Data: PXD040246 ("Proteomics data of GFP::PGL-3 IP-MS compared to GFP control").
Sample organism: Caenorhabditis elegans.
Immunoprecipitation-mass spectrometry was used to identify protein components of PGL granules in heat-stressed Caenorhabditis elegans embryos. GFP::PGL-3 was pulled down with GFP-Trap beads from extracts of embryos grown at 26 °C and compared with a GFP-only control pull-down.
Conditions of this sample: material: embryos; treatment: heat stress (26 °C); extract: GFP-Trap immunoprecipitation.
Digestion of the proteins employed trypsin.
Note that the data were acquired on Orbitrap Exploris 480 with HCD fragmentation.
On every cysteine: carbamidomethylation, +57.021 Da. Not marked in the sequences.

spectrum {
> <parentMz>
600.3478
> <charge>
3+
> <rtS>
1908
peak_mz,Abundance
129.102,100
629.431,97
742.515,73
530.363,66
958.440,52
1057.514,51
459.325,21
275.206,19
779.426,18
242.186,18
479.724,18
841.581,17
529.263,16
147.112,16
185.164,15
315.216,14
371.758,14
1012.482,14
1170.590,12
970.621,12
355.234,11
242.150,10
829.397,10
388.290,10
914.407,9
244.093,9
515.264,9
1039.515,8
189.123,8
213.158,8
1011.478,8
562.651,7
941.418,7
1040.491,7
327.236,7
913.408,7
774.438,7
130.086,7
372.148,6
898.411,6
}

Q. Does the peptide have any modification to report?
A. No reportable modification.

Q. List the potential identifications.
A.
1. LKNEQSEEVIVAAIKK: very strong

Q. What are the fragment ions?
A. 129.102 y1-H2O; 130.086 y1-NH3; 147.112 y1; 185.164 internal VI-CO; 213.158 internal VI; 242.150 internal VAA; 242.186 b2; 244.093 internal NE; 275.206 y2; 315.216 y6^2; 355.234 internal IVAA; 371.758 y7^2; 372.148 internal NEQ; 388.290 y3; 459.325 y4; 479.724 b8^2; 529.263 b9^2; 530.363 y5; 562.651 y15^3; 629.431 y6; 742.515 y7; 779.426 y14^2; 829.397 b7; 841.581 y8; 941.418 b8-NH3; 958.440 b8; 970.621 y9; 1040.491 b9-NH3; 1057.514 b9; 1170.590 b10